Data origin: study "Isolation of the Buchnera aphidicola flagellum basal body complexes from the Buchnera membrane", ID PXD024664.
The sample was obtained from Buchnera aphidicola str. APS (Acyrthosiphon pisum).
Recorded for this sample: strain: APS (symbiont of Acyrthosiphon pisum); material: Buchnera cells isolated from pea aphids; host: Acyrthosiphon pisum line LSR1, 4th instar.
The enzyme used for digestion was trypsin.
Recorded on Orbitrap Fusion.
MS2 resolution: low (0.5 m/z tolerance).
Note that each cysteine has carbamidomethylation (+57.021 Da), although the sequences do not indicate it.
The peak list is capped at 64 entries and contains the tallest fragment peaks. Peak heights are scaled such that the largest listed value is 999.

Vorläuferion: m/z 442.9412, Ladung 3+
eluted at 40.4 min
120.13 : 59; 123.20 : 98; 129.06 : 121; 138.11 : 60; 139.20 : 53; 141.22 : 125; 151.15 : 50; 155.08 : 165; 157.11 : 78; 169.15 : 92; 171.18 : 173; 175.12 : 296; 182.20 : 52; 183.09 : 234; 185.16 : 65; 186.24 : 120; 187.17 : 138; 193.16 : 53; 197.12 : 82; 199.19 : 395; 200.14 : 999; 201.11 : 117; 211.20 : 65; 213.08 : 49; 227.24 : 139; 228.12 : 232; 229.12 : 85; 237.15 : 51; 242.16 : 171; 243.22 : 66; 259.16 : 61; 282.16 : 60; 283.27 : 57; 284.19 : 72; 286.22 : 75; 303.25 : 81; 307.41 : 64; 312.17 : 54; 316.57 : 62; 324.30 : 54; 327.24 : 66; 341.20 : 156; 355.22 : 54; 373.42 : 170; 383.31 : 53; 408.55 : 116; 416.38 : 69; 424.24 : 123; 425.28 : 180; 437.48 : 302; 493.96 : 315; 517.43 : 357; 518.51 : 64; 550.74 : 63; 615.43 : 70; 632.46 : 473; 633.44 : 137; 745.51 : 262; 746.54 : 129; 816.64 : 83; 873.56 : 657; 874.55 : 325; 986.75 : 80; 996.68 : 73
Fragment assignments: 200.14: a2; 873.56: y8; 632.46: y5; 517.43: y4; 874.55: y8 iso1; 493.96: y9++; 437.48: y8++; 175.12: y1; 745.51: y6; 228.12: b2; 171.18: b3++; 373.42: y6++; 341.20: b3; 633.44: y5 iso1; 746.54: y6 iso1; 816.64: y7; 303.25: y2; 986.75: y9; 157.11: y1-H2O; 615.43: y5-NH3; 416.38: y3; 211.20: b2-NH3; 518.51: y4 iso1; 324.30: b3-NH3
Possible sequences:
1. NLLLGALDTLKR (very high)
Elemental formula: C59H107N17O17; Share of listed intensity explained: 59%; Protein match: 6,7-dimethyl-8-ribityllumazine synthase (ribH, Q9ZNM0); Protein positions: 29-40; Observed mass: 1325.802 Da; Residues the ladder does not order: N1-L2